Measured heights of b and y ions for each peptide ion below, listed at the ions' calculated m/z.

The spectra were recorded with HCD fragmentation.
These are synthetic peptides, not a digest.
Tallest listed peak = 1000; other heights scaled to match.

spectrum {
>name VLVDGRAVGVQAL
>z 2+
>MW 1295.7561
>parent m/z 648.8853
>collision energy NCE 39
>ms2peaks
132.10|540 [y(1)]
203.14|320 [y(2)]
213.16|1000 [b(2)]
312.23|30 [b(3)]
331.20|50 [y(3)]
427.26|20 [b(4)]
434.26|30 [b(9)^2+]
586.36|50 [y(6)]
640.38|280 [b(6)]
711.41|200 [b(7)]
810.48|120 [b(8)]
813.49|20 [y(8)]
867.50|670 [b(9)]
870.52|440 [y(9)]
966.57|470 [b(10)]
985.54|430 [y(10)]
1084.61|540 [y(11)]
1094.63|190 [b(11)]
1165.67|20 [b(12)]
1197.69|80 [y(12)]
}

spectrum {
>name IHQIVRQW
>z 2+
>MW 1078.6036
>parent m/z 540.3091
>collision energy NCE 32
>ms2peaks
205.10|30 [y(1)]
251.15|430 [b(2)]
374.23|10 [b(6)^2+]
379.21|160 [b(3)]
438.26|20 [b(7)^2+]
483.77|550 [y(7)^2+]
489.26|60 [y(3)]
492.29|20 [b(4)]
588.33|130 [y(4)]
701.41|350 [y(5)]
829.47|1000 [y(6)]
966.53|30 [y(7)]
}

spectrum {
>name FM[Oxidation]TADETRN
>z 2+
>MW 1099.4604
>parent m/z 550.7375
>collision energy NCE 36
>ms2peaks
133.06|20 [y(1)]
289.16|40 [y(2)]
295.11|230 [b(2)]
353.16|10 [y(6)^2+]
390.21|270 [y(3)]
396.16|40 [b(3)]
519.25|350 [y(4)]
634.28|360 [y(5)]
705.32|440 [y(6)]
806.36|1000 [y(7)]
953.40|30 [y(8)]
}

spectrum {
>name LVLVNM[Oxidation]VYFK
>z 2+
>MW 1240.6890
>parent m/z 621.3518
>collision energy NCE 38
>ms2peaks
147.11|160 [y(1)]
213.16|1000 [b(2)]
294.18|240 [y(2)]
326.24|120 [b(3)]
457.24|350 [y(3)]
556.31|130 [y(4)]
703.35|60 [y(5)]
817.39|220 [y(6)]
916.46|130 [y(7)]
948.52|20 [b(8)]
1029.54|110 [y(8)]
}

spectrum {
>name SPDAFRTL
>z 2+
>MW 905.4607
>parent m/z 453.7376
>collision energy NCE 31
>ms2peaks
132.10|40 [y(1)]
185.09|190 [b(2)]
233.15|30 [y(2)]
300.12|110 [b(3)]
371.16|20 [b(4)]
389.25|50 [y(3)]
410.22|450 [y(7)^2+]
536.32|250 [y(4)]
607.36|490 [y(5)]
722.38|1000 [y(6)]
819.44|60 [y(7)]
}

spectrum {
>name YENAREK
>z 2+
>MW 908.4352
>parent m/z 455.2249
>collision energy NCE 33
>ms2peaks
147.11|90 [y(1)]
276.16|20 [y(2)]
293.11|170 [b(2)]
309.17|50 [y(5)^2+]
373.69|70 [y(6)^2+]
407.16|10 [b(3)]
432.26|60 [y(3)]
503.29|150 [y(4)]
617.34|1000 [y(5)]
634.29|20 [b(5)]
746.38|640 [y(6)]
763.34|20 [b(6)]
}